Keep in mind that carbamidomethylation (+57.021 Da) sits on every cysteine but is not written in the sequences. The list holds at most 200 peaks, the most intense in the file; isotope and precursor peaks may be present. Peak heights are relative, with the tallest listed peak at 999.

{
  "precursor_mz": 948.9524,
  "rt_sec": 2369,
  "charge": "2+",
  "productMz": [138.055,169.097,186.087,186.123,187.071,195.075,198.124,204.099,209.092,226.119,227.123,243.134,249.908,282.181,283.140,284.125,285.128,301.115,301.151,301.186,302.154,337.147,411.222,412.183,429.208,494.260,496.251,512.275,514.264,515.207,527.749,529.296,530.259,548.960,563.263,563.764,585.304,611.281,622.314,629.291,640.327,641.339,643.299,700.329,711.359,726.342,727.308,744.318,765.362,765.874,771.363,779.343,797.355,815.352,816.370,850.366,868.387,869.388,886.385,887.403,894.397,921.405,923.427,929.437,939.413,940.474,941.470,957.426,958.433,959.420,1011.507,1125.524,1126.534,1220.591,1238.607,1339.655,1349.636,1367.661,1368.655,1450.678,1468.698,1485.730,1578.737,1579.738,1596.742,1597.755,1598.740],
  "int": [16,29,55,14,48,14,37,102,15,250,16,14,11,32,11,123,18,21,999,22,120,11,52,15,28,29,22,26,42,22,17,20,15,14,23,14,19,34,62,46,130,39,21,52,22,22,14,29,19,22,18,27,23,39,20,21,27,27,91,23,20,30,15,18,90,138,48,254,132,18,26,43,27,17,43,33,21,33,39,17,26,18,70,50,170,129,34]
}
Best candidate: EGAGKADDAAAPALETQPQG
Match confidence: 0.99
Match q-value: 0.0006; Source protein: SPARC-related modular calcium-binding protein 2 (Smoc2, Q8CD91); Position in protein: 165-184; Precursor neutral mass: 1895.890 Da
Annotation: y2 204.099, y3 301.151, y4 429.208, y5 530.259, y9 940.474, y10 1011.507, b2 187.071, b6 514.264, b7 629.291, b8 744.318, b9 815.352, b10 886.385, b11 957.426, b12++ 527.749, b13 1125.524, b13++ 563.263, b14 1238.607, b15 1367.661, b16 1468.698, b17 1596.742, y2-H2O 186.087, y3-H2O 283.140, y3-NH3 284.125, y4-NH3 412.183, b6-H2O 496.251, b7-H2O 611.281, b9-H2O 797.355, b10-H2O 868.387, b11-H2O 939.413, b14-H2O 1220.591, b15-H2O 1349.636, b16-H2O 1450.678, b16-NH3++ 726.342, b17-H2O 1578.737, a11 929.437, a15 1339.655, int. AP 169.097, int. GK 186.123, int. QP-CO 198.124, int. QP 226.119, int. LE 243.134, int. PAL 282.181, int. PALE 411.222, int. PALET 512.275, int. PALETQ 640.327, int. QP 13C 227.123, y3-NH3 13C 285.128, y3 13C 302.154, b13++ 13C 563.764, b10-H2O 13C 869.388, y9 13C 941.470, b11 13C 958.433, b13 13C 1126.534, b15 13C 1368.655, b17-H2O 13C 1579.738, b17 13C 1597.755

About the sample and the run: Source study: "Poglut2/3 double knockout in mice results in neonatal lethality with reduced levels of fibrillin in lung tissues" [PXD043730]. The sample under study is from Mus musculus. Proteolysis: trypsin. Spectra from Q Exactive, fragmentation method HCD.